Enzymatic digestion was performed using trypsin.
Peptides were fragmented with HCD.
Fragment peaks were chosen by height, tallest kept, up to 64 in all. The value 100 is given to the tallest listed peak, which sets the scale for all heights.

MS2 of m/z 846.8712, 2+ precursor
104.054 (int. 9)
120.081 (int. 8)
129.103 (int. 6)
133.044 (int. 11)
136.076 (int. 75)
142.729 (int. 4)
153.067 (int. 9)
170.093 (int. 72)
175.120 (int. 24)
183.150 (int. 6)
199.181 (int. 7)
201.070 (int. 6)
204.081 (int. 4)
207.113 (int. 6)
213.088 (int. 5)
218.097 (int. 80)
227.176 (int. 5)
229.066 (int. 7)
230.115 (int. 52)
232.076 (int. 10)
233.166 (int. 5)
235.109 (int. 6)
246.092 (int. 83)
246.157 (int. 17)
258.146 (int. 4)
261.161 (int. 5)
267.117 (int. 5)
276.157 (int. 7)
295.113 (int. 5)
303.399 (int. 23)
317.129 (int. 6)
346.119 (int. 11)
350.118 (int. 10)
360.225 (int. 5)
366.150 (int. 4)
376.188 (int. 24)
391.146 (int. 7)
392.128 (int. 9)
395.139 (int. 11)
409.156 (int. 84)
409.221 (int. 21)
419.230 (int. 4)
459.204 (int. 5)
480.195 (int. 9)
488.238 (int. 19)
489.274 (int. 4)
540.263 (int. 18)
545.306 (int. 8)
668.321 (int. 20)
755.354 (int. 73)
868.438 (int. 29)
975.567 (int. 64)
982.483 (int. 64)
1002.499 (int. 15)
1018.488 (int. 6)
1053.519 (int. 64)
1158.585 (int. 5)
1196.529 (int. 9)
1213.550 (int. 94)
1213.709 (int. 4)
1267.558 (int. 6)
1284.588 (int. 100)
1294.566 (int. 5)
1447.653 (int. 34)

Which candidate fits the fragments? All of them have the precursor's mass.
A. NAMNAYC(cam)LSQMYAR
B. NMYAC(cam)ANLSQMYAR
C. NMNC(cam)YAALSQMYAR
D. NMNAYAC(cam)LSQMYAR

B
Matches among the b and y ions: 8 for A, 15 for B, 9 for C and 9 for D.

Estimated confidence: very strong
Annotated peaks:
- 175.120: y1
- 246.157: y2
- 409.221: y3
- 540.263: y4
- 668.321: y5
- 755.354: y6
- 868.438: y7
- 982.483: y8
- 1053.519: y9
- 1213.550: y10
- 1284.588: y11
- 1447.653: y12
- 246.092: b2
- 409.156: b3
- 480.195: b4
- 1196.529: y10-NH3
- 1267.558: y11-NH3
- 229.066: b2-NH3
- 391.146: b3-H2O
- 392.128: b3-NH3
- 218.097: a2
- 204.081: internal-AC(cam)-CO
- 207.113: internal-YA-CO
- 232.076: internal-AC(cam)
- 235.109: internal-YA
- 267.117: internal-MY-CO
- 295.113: internal-MY
- 346.119: internal-C(cam)AN
- 366.150: internal-MYA
- 395.139: internal-YAC(cam)
- 459.204: internal-C(cam)ANL
- 104.054: imm. M
- 133.044: imm. C(cam)
- 136.076: imm. Y